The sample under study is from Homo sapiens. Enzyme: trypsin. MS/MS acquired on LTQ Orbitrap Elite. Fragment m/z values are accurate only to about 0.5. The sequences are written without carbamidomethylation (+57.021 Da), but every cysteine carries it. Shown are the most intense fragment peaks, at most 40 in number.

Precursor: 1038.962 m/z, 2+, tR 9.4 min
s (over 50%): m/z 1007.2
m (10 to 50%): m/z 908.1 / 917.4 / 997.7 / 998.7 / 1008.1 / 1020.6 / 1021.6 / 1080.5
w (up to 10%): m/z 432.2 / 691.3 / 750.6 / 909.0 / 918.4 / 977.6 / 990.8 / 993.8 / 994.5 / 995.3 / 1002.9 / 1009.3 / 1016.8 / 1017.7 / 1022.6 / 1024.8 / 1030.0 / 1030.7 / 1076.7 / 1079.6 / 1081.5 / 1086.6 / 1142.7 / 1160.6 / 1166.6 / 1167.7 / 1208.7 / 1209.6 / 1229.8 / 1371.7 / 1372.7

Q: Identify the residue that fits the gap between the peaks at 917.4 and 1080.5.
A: For a gap of 163.1, the match is tyrosine (Y), with residue mass 163.1.

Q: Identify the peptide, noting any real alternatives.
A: M(ox)DVTDKYKYPEGSDQER [0.99]

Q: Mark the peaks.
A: 432.2 (y3), 691.3 (y6), 750.6 (y12^2), 908.1 (y15^2), 917.4 (y8), 918.4 (y8+i), 997.7 (b8), 1030.0 (p-18^2), 1080.5 (y9), 1081.5 (y9+i), 1142.7 (b9-18), 1160.6 (b9), 1208.7 (y10), 1209.6 (y10+i), 1229.8 (a10), 1371.7 (y11), 1372.7 (y11+i)